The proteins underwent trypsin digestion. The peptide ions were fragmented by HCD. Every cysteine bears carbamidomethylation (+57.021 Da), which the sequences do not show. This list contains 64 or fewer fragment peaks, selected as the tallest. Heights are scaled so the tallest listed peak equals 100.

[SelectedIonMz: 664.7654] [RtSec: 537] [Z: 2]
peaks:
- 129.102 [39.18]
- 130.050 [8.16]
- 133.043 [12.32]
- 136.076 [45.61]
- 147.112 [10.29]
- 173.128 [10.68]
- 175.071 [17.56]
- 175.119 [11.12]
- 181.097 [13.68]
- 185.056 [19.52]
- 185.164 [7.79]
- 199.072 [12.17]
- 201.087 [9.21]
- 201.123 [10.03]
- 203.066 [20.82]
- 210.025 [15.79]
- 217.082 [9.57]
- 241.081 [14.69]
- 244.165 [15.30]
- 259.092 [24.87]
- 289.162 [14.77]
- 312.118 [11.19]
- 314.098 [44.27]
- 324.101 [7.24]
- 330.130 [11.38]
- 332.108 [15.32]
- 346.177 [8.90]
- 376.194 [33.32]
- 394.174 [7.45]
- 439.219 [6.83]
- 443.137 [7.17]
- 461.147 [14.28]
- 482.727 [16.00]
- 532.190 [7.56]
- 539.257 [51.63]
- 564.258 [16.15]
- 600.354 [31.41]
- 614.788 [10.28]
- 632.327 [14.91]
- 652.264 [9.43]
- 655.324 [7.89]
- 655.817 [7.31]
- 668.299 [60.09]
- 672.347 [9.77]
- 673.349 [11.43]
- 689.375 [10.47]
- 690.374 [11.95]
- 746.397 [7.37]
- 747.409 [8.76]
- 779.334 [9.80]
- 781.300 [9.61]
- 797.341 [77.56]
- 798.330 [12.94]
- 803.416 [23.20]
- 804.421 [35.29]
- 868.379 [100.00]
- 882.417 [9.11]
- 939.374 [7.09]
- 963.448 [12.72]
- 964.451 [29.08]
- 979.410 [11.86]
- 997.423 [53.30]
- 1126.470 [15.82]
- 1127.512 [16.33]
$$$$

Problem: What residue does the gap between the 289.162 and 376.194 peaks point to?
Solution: With a residue mass of 87.032, serine (S) matches the gap of 87.032.

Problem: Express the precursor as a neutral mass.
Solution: With 1.00728 as the proton mass, (m/z − 1.00728) × 2 = 1327.516 Da.

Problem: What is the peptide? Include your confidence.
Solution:
#1 DSEEAEEYSGGR, 99%

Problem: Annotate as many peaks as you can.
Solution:
868.379: y8
797.341: y7
668.299: y6
997.423: y9
539.257: y5
136.076: Y immonium
314.098: b3-18
376.194: y4
259.092: int(EE)
203.066: b2
185.056: b2-18
175.071: a2
1126.470: y10
332.108: b3
289.162: y3
241.081: int(EE-18)
461.147: b4
199.072: int(SE-18)
979.410: y9-18
330.130: int(EEA)
312.118: int(EEA-18)
175.119: y1
779.334: y7-18
217.082: int(SE)
201.087: int(EA)
532.190: b5
443.137: b4-18

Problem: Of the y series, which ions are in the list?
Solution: y1, y3, y4, y5, y6, y7, y8, y9 and y10.

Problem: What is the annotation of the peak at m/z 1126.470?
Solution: m/z 1126.470 is y10: the last 10 residues (EEAEEYSGGR), charge 1+.

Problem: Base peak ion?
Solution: The ion observed at m/z 868.379 is y8. It represents the last 8 residues (AEEYSGGR), charge 1+.